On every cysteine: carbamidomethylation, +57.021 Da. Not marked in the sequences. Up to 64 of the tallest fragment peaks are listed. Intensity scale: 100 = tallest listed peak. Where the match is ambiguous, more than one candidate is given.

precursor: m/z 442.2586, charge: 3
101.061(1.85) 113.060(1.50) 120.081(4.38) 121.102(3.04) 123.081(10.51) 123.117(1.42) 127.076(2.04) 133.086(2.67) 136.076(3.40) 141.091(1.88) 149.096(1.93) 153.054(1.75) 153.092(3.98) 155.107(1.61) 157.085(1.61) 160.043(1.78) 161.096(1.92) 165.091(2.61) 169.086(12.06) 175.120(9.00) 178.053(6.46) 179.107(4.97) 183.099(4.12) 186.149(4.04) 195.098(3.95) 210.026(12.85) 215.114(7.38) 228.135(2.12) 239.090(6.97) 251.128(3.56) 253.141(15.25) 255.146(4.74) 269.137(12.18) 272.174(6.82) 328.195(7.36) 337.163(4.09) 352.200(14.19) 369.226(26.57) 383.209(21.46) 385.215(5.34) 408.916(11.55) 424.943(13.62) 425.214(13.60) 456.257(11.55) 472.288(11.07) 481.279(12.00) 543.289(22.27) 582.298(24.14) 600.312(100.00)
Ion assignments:
| m/z | ion |
|---|---|
| 175.120 | y1 +R |
| 272.174 | y2 +P |
| 369.226 | y3 +P |
| 456.257 | y4 +S |
| 543.289 | y5 +S |
| 600.312 | y6 +G |
| 228.135 | b2 +QV |
| 255.146 | y2-NH3 |
| 352.200 | y3-NH3 |
| 582.298 | y6-H2O |
| 481.279 | b5-H2O |
Interpretation: QVVATLLGSSPPR
Estimated confidence: confident, 99%
Molecular formula: C58H101N17O18
Theoretical neutral mass: 1323.7510 Da
Share of listed intensity explained: 50%
Cleavages seen: 7 of 12
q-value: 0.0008
Species: Chlamydomonas reinhardtii
Precursor neutral mass: 1323.754 Da

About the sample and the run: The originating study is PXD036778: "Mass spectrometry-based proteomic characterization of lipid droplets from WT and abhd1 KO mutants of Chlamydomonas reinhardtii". Sample from Chlamydomonas reinhardtii. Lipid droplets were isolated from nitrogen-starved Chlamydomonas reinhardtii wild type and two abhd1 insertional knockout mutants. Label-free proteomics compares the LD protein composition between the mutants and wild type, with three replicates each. Conditions of this sample: material: isolated lipid droplets; treatment: nitrogen starvation; genotype: abhd1-1 knockout. Proteins were proteolysed with trypsin. Acquisition was done on Q Exactive HF.